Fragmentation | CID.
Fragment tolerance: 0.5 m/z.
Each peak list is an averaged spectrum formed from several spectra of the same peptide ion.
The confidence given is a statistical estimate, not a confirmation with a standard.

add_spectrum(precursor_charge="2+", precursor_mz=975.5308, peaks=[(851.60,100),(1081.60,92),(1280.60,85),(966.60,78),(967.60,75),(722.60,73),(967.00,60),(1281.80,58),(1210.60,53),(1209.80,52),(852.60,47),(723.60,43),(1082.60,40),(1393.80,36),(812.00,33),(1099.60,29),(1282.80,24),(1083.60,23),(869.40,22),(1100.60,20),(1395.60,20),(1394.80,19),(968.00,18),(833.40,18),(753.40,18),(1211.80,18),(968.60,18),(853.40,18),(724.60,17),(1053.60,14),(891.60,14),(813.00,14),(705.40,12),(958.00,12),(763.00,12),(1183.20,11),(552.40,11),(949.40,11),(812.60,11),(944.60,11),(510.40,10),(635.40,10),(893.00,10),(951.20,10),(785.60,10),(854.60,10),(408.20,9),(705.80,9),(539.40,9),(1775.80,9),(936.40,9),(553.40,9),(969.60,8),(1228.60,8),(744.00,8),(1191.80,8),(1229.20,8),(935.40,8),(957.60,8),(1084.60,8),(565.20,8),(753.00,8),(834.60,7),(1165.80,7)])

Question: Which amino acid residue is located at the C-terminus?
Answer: Arginine, R.

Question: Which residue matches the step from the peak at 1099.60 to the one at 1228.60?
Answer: A difference of 129.00 is observed; it matches glutamate (E), residue mass 129.04.

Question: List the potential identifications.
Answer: LTLTQLAKDDEGLYTLR 0.99

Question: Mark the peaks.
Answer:
| m/z | ion |
|---|---|
| 552.40 | y4 |
| 722.60 | y6 |
| 851.60 | y7 |
| 1081.60 | y9 |
| 1209.80 | y10 |
| 1280.60 | y11 |
| 1393.80 | y12 |
| 812.00 | y14^2 |
| 869.40 | b8 |
| 1099.60 | b10 |
| 1228.60 | b11 |
| 1775.80 | b16 |
| 705.40 | y6-NH3 |
| 833.40 | y7-H2O |
| 1191.80 | y10-H2O |
| 539.40 | b5-H2O |
| 1210.60 | b11-H2O |
| 967.00 | parent-H2O^2 |
| 723.60 | y6+i |
| 852.60 | y7+i |
| 1082.60 | y9+i |
| 1100.60 | b10+i |
| 1394.80 | y12+i |